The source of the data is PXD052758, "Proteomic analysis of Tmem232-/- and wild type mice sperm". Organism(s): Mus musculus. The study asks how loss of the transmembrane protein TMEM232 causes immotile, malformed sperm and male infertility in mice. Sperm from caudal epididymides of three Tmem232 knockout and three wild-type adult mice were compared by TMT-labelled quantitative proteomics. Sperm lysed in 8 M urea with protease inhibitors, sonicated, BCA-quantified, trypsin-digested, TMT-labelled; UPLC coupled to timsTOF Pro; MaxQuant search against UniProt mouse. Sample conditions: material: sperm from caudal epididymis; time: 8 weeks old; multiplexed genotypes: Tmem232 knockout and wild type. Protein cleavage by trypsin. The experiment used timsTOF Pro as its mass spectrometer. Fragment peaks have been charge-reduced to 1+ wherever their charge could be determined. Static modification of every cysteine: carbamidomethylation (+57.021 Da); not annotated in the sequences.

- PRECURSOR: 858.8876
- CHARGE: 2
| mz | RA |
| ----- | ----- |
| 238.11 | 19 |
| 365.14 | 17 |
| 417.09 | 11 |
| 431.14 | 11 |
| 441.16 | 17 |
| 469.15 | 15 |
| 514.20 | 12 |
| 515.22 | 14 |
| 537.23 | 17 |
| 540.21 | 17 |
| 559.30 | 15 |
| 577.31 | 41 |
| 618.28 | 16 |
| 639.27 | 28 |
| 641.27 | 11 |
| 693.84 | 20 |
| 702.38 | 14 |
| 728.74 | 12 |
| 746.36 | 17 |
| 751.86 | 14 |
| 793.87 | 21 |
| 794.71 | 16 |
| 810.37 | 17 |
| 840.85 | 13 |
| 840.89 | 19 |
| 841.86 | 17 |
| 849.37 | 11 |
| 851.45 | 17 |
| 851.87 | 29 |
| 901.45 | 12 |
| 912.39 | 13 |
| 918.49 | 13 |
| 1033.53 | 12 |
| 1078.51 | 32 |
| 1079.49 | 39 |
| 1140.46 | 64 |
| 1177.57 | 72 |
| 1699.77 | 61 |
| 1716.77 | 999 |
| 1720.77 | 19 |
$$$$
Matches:
1) CGNHAVCNNLPGTFR 90%
Modifications: only the fixed ones
Error: -0.8 ppm
Bonds covered: 6 of 14
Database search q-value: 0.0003
Source protein: Nidogen-1 (Nid1, P10493)
Residues: 719-733
Measured neutral mass: 1715.761 Da
Identified fragments:
  441.16 a4
  469.15 b4
  514.20 b9^2
  559.30 y5-H2O
  577.31 y5
  639.27 b6
  901.45 y8-NH3
  918.49 y8
  1078.51 y9
  1140.46 b10
  1177.57 y10
  1716.77 precursor